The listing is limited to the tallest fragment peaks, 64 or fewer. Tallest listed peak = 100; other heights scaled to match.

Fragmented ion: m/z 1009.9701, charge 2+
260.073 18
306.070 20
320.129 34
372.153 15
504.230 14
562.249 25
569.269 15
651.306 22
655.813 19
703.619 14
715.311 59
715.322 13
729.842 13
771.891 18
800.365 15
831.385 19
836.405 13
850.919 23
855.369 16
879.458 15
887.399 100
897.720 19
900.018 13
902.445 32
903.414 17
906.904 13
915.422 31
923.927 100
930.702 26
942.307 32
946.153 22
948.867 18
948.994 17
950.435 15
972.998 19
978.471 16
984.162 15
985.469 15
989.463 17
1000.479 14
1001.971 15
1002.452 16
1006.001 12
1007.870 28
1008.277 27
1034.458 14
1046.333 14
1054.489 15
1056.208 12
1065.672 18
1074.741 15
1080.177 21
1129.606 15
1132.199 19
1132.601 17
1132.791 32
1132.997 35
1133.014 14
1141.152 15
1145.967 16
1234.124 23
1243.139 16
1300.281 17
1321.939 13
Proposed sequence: SQTVGHLDFFPNGGIEM(ox)PG (prob. 90%)
Mods: oxidation on M17 | Calculated monoisotopic mass: 2017.9204 Da | Precursor mass error: +2.6 ppm | Explained intensity: 23% | Bond coverage: 5 of 18 | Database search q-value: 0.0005 | Measured neutral mass: 2017.926 Da | Order not shown by the fragments: S1-F9, P11-G14, I15-E16, P18-G19
Peaks accounted for:
887.399 → y9
923.927 → b17 2+
320.129 → y3
915.422 → b17-NH3 2+
562.249 → y5
985.469 → b9
1034.458 → y10

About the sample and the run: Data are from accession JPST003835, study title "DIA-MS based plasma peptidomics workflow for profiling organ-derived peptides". Organism(s): Mus musculus. The sample: material: pancreas; extract: endogenous peptide extract. The spectra come from peptides that were not subjected to protease digestion. Instrument: timsTOF HT.